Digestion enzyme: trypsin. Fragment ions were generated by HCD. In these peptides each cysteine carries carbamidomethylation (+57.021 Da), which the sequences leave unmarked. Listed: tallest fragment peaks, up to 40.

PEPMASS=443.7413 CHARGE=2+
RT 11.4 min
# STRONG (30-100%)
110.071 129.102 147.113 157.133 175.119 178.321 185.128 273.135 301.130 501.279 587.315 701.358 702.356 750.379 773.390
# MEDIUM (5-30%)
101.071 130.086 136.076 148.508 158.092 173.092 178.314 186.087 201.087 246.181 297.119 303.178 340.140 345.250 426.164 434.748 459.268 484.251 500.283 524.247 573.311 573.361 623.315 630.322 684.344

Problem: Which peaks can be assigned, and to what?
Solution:
* 175.12 = y1 +R
* 303.18 = y3 +AG
* 459.27 = y5 +GV
* 573.31 = y6 +N
* 702.36 = y7 +E
* 773.39 = y8 +A
* 185.13 = b2 +LA
* 158.09 = y1-NH3
* 684.34 = y7-H2O
* 157.13 = a2

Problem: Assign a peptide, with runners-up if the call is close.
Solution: LAENGVAGR
Estimated confidence: 99%

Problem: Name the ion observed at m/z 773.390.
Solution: That peak, m/z 773.390, is y8: the last 8 residues (AENGVAGR), charge 1+.

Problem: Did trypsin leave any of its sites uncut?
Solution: Zero.

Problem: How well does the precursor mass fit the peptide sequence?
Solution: Theoretical m/z 443.7407; mass error +1.4 ppm.

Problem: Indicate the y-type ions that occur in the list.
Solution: y1, y3, y5, y6, y7 and y8.